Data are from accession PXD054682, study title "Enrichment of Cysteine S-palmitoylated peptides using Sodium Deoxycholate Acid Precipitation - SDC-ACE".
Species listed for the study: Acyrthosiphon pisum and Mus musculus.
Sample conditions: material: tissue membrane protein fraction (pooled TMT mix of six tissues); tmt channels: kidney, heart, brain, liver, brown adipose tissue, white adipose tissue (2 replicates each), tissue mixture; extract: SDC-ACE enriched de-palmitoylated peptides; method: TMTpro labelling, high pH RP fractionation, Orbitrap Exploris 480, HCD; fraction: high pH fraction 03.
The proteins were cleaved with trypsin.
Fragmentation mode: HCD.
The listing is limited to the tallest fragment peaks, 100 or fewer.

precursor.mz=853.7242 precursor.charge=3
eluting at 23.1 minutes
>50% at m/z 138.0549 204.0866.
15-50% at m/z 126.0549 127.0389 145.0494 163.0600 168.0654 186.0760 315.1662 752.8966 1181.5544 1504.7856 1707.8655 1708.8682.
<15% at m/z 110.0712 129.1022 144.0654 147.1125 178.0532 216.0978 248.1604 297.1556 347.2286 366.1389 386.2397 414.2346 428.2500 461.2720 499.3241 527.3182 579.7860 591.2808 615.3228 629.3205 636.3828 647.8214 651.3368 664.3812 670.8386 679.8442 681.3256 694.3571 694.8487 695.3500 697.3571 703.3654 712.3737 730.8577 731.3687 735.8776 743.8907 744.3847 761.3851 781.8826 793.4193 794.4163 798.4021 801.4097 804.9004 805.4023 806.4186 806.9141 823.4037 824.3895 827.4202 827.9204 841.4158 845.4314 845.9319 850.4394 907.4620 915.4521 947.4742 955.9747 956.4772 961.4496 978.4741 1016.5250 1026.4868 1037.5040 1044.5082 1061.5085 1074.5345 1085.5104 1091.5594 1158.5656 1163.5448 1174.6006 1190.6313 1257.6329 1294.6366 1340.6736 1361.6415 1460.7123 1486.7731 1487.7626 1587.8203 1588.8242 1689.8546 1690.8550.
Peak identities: [(147.1125, "y1+"), (248.1604, "y2+"), (347.2286, "y3+"), (461.2720, "y4+"), (712.3737, "y7+"), (841.4158, "y8+"), (978.4741, "y9+"), (1091.5594, "y10+"), (1190.6313, "y11+"), (703.3654, "y13++"), (315.1662, "b3+"), (414.2346, "b4+"), (527.3182, "b5+"), (664.3812, "b6+"), (793.4193, "b7+"), (850.4394, "b8+"), (907.4620, "b9+"), (1158.5656, "b11+"), (579.7860, "b11++"), (1257.6329, "b12+"), (629.3205, "b12++"), (679.8442, "b13++"), (129.1022, "y1-H2O+"), (694.3571, "y7-H2O+"), (695.3500, "y7-NH3+"), (823.4037, "y8-H2O+"), (824.3895, "y8-NH3+"), (961.4496, "y9-NH3+"), (1074.5345, "y10-NH3+"), (651.3368, "y12-NH3++"), (694.8487, "y13-NH3++"), (297.1556, "b3-H2O+"), (1340.6736, "b13-H2O+"), (670.8386, "b13-H2O++"), (386.2397, "a4+"), (499.3241, "a5+"), (636.3828, "a6+"), (138.0549, "HexNAc fragment oxonium"), (144.0654, "HexNAc fragment oxonium"), (168.0654, "HexNAc-2H2O oxonium"), (186.0760, "HexNAc-H2O oxonium"), (204.0866, "HexNAc oxonium"), (366.1389, "HexHexNAc oxonium"), (752.8966, "Y0++"), (955.9747, "Y2++"), (1504.7856, "Y0+"), (1707.8655, "Y1+"), (216.0978, "internal SQ"), (428.2500, "internal SQVL"), (110.0712, "imm. H"), (956.4772, "Y2++ isotope"), (1708.8682, "Y1+ isotope")]
Peptide call: VSQVLHEGGHN[+1054.3700]VTK
How sure: 0.90
Also possible: none close
Modified residues: an N-glycan of composition HexNAc2Hex4 on N11; Molecular formula: C104H171N23O51; Calculated mass: 2558.1494 Da; Share of listed intensity explained: 63%